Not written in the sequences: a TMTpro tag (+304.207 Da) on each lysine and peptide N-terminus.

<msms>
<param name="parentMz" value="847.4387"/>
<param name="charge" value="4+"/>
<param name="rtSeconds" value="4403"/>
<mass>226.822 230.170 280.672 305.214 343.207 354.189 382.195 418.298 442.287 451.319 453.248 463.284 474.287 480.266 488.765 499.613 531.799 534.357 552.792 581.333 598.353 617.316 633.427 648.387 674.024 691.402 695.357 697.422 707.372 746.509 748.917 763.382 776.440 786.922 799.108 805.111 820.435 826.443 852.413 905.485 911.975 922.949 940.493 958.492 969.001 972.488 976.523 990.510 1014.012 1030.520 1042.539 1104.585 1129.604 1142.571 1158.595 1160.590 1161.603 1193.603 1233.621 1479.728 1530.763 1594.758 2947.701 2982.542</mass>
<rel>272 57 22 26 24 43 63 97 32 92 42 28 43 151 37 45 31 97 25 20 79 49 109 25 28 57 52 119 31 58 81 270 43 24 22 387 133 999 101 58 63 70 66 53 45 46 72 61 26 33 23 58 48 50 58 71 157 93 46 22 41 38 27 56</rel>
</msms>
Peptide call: TGPM[Oxidation]IEKDYYNFEALNIPADHPAR (99%)
Modifications: oxidation on M4 | Elemental formula: C140[13C]14H234N34[15N]4O45S | Theoretical neutral mass: 3385.7262 Da | Mass error: -0.2 ppm | Matched intensity: 19% | Backbone bonds with an ion: 12 of 23 | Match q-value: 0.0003 | Protein match: Phenylalanine--tRNA ligase alpha subunit (pheS, Q6MMJ2) | Organism: Bdellovibrio bacteriovorus | Observed mass: 3385.726 Da | Order not shown by the fragments: T1-G2, P3-M4, I5-K7, E13-A14, N16-I17, P18-D20, P22-R24
Fragment assignments: 343.207 (y3) | 480.266 (y4) | 763.382 (y7) | 382.195 (y7^2) | 990.510 (y9) | 463.284 (b2) | 707.372 (b4) | 691.402 (b7^2) | 748.917 (b8^2) | 911.975 (b10^2) | 969.001 (b11^2) | 1042.539 (b12^2) | 1142.571 (b14^2) | 972.488 (y9-H2O) | 305.214 (whole tag)
Apparently also in the isolation window: ITEQEAQEM[Oxidation]VDHLVM[Oxidation]K (3+, m/z 847.78): 451.319 (y1) | 598.353 (y2) | 648.387 (b3) | 697.422 (y3) | 905.485 (b5) | 976.523 (b6) | 1104.585 (b7) | 1233.621 (b8) | 1479.728 (b10) | 1594.758 (b11)

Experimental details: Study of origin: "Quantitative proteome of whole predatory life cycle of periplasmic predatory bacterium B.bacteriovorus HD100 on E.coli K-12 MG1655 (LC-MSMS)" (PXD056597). The sample derives from Bdellovibrio bacteriovorus HD100. Sample details: strain: HD100 and K-12 MG1655; material: cell pellet; genotype: wild type; medium: Ca/HEPES buffer. Peptides were produced with trypsin as the protease. MS/MS acquired on Orbitrap Fusion Lumos.